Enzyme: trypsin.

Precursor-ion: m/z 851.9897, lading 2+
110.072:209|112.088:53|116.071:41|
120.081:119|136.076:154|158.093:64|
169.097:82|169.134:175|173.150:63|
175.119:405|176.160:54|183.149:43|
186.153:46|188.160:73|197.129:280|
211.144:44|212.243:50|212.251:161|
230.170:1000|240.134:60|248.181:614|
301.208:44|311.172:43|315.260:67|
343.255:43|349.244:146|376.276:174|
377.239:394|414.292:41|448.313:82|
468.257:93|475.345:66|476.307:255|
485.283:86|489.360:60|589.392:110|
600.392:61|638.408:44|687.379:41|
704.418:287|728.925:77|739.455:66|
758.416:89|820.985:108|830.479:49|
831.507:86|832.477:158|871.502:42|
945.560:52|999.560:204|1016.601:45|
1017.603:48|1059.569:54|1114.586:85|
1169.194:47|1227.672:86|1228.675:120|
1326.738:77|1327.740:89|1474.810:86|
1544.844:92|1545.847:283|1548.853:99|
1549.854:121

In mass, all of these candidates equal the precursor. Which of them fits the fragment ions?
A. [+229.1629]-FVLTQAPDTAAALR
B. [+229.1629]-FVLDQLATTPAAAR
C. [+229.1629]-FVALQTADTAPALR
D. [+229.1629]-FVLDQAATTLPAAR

Candidate B.

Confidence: very strong
Fragment annotation:
112.09 imm. R-NH3
120.08 imm. F
158.09 y1-NH3
175.12 y1
230.17 tag ion
240.13 int. PAA
311.17 int. PAAA
349.24 a1
377.24 b1
448.31 a2
468.26 y5-NH3
476.31 b2
485.28 y5
589.39 b3
687.38 y7
704.42 b4
758.42 y8
832.48 b5
871.50 y9
945.56 b6
999.56 y10
1016.60 b7
1017.60 b7 isotope
1114.59 y11
1227.67 y12
1228.68 y12 isotope
1326.74 y13
1327.74 y13 isotope